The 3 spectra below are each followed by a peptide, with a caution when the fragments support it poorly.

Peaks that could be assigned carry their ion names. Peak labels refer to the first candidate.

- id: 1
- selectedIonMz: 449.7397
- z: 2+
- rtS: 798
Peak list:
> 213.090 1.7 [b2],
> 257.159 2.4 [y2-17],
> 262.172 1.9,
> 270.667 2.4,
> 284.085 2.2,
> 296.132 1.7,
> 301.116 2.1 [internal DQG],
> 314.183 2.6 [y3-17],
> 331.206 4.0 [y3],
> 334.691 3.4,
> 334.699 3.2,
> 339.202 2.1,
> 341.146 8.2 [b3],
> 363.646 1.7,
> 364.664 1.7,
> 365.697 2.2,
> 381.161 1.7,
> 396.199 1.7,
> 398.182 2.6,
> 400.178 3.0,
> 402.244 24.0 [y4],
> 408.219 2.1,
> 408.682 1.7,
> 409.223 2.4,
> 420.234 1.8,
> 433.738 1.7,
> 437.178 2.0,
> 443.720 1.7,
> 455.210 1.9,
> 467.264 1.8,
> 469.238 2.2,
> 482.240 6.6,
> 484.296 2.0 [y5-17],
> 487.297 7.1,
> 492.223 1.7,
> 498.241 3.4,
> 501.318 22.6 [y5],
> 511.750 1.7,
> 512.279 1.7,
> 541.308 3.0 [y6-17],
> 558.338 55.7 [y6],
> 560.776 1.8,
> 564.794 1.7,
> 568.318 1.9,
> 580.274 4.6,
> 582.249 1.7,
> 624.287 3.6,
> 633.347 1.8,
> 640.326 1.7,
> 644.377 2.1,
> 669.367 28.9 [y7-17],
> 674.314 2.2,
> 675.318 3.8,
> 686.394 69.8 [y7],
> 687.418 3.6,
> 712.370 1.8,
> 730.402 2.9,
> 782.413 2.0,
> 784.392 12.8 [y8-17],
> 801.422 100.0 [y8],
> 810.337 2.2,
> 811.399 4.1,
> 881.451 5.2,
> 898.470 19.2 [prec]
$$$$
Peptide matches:
1. PDQGVAGVR (confidence 99%)
Theoretical neutral mass: 897.4668 Da | Error: -2.2 ppm | Bond coverage: 6 of 8 | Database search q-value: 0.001 | Protein: Unconventional myosin-Ie (Myo1e, E9Q634) | Species: Mus musculus

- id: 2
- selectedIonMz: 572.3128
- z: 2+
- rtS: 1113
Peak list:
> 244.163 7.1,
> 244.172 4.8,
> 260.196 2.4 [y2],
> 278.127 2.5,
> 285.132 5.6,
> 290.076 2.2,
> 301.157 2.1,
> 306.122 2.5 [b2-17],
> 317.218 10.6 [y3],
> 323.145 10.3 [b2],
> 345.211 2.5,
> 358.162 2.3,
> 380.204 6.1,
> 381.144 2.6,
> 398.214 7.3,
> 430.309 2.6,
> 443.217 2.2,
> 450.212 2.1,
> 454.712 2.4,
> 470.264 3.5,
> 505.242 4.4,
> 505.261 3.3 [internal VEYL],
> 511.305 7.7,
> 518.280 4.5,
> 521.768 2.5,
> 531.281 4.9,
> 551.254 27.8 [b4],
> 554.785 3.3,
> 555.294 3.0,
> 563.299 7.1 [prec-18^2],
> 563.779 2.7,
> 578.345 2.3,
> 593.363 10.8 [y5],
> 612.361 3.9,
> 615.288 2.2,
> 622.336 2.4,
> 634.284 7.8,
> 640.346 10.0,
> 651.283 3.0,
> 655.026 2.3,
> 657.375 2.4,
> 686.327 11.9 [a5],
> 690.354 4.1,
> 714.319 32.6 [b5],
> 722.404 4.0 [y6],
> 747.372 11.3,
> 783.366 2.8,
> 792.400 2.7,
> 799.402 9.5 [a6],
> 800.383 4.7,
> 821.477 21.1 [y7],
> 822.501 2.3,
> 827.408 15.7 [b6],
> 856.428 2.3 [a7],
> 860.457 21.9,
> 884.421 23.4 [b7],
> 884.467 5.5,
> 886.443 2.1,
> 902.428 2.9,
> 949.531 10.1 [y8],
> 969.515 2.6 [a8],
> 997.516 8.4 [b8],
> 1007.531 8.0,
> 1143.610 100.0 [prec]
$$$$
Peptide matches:
1. [Carbamidomethyl]-HQVEYLGLK (confidence 50%)
2. H[Carbamidomethyl]QVEYLGLK (confidence 40%)
The peaks do not settle the modification site.
Protein: Unconventional myosin-Ie (Myo1e, E9Q634) | Species: Mus musculus

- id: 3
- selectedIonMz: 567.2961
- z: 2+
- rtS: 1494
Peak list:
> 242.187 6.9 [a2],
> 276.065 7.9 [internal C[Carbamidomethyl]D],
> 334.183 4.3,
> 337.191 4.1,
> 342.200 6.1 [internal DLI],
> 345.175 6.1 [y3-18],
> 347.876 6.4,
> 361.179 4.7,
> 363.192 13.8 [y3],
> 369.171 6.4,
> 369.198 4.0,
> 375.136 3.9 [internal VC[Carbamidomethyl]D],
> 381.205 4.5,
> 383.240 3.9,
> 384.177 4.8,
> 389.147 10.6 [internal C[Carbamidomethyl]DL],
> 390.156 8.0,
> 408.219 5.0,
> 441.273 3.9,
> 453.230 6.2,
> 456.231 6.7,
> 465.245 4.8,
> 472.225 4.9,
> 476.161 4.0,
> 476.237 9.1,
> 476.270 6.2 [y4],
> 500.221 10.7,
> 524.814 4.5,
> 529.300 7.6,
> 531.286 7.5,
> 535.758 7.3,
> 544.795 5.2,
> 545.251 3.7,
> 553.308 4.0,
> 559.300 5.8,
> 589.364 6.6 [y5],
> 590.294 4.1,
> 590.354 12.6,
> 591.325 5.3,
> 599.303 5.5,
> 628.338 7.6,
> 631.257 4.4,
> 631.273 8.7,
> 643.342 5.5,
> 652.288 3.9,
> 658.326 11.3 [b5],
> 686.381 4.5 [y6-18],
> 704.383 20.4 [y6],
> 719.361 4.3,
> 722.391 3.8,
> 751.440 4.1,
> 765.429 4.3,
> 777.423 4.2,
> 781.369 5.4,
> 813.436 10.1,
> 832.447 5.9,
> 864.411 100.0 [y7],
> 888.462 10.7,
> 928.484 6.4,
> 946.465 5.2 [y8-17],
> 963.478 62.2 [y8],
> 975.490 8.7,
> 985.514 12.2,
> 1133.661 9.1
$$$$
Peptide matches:
1. [Carbamidomethyl]-IVC[Carbamidomethyl]DLIESK (confidence 90%)
Theoretical neutral mass: 1132.5798 Da | Error: -1.9 ppm | Bond coverage: 6 of 8 | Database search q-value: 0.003 | Protein: Unconventional myosin-Ie (Myo1e, E9Q634) | Species: Mus musculus

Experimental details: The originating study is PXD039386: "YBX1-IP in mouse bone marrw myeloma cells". The sample was sourced from Mus musculus. Proteolysis: trypsin. Spectra were acquired by CID fragmentation; the instrument was Q Exactive HF.